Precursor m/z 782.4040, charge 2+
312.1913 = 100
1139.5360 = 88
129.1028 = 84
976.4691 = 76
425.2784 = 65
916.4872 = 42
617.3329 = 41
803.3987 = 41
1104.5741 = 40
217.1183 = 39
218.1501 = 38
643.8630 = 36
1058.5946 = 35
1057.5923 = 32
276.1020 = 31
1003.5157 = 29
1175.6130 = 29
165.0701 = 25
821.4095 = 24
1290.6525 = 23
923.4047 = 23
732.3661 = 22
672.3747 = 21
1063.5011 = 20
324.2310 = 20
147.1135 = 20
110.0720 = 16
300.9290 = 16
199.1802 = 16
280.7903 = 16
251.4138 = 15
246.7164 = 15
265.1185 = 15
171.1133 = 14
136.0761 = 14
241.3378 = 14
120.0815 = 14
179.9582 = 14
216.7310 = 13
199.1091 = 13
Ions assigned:
- 147.1135: y(1)
- 218.1501: y(2)
- 976.4691: y(10)
- 1139.5360: y(11)
- 199.1091: b(2)
- 312.1913: b(3)
- 425.2784: b(4)
- 129.1028: y(1)-18
- 171.1133: a(2)
- 324.2310: internal PLL
- 136.0761: imm. Y
Likeliest peptide: TPLLYGGSVNTQN(deam)AK
Match confidence: likely
Lower-ranked matches: TPLLYGGSVN(deam)TQNAK (long shot)
From protein: Triosephosphate isomerase (tpiA, P56076)

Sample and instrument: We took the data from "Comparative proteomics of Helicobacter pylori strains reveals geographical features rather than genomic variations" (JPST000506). The sample: organism: Helicobacter pylori. The protease used was trypsin.